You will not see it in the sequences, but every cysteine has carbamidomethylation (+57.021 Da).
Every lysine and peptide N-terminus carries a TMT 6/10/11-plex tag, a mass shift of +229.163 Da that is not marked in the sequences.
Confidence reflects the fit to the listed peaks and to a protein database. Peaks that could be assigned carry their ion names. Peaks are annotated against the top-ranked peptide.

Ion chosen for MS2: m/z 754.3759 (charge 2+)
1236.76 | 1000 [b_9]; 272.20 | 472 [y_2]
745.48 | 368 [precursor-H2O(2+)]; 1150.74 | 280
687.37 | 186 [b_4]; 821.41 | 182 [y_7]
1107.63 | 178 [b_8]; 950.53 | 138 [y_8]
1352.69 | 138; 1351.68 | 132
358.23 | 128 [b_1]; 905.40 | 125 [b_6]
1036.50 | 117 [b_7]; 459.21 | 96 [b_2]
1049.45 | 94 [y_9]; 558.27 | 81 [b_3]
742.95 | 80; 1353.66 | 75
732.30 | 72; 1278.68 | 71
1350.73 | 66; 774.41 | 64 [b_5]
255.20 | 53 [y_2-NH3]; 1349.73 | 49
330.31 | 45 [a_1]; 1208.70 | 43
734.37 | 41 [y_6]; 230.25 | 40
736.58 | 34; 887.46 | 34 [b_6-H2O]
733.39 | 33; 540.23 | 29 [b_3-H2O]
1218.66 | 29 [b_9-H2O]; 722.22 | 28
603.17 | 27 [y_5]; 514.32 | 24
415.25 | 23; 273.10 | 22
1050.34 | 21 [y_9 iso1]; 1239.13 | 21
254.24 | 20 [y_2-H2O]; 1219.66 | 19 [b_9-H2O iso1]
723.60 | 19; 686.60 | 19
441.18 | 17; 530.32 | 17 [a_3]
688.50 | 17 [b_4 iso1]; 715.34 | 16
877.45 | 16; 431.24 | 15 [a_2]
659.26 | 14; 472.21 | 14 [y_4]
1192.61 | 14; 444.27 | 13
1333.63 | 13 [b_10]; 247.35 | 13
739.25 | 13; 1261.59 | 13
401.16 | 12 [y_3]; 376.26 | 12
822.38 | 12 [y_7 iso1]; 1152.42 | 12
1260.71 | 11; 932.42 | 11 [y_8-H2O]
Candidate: QTVESMMAEPR
Match confidence: firm
Modifications: only the fixed ones; Elemental formula: C59[13C]4H107N16[15N]O21S2; Calculated monoisotopic mass: 1506.7373 Da; Share of listed intensity explained: 72%; Backbone bonds with an ion: 10 of 10; Taxon: Paratrimastix pyriformis; Residues whose order the peaks leave open: none

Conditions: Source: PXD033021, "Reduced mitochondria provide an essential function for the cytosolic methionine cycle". Source species: Paratrimastix pyriformis. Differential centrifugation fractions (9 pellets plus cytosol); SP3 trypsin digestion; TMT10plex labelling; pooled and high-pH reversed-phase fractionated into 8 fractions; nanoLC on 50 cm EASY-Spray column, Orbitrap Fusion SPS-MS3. Protein digestion was performed with trypsin. For these measurements the instrument was Orbitrap Fusion and fragmentation was done by CID. Fragments were measured at unit resolution, so match them within 0.5 m/z.